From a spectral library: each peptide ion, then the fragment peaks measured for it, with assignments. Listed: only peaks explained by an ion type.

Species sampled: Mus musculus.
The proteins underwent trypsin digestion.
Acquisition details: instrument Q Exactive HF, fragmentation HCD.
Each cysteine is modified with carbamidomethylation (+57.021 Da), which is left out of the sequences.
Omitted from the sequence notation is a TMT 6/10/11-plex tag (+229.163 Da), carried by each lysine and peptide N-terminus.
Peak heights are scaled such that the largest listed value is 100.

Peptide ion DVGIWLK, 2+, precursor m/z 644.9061
159.092 (21) imm W
230.170 (100) cleaved tag
345.197 (76) b1
357.192 (4) internal-GIW
376.276 (74) y1
416.271 (17) a2
444.265 (21) b2
489.359 (30) y2
501.287 (83) b3
586.377 (39) a4
614.372 (49) b4
675.440 (32) y3
772.455 (11) a5
788.524 (3) y4
800.450 (19) b5
845.544 (14) y5
913.534 (9) b6
944.613 (10) y6
Confidence: almost certain

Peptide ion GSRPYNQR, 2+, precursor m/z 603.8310
136.076 (6) imm Y
157.108 (7) y1-H2O
158.092 (15) y1-NH3
175.119 (82) y1
230.170 (32) cleaved tag
233.128 (19) internal-PY-CO
243.109 (8) internal-NQ
261.124 (8) internal-PY
286.151 (9) y2-NH3
287.191 (12) b1
303.177 (11) y2
305.679 (12) b4-NH3++
346.228 (6) a2
374.223 (10) b2
375.166 (16) internal-PYN
400.193 (15) y3-NH3
417.220 (7) y3
452.745 (6) b6++
503.224 (9) internal-PYNQ
513.298 (67) b3-NH3
516.775 (6) b7++
530.324 (11) b3
594.826 (6) p-H2O++
595.317 (100) p-NH3++
660.309 (15) y5-NH3
677.336 (46) y5
773.414 (20) b5-NH3
790.441 (6) b5
887.457 (13) b6-NH3
904.485 (9) b6
Confidence: almost certain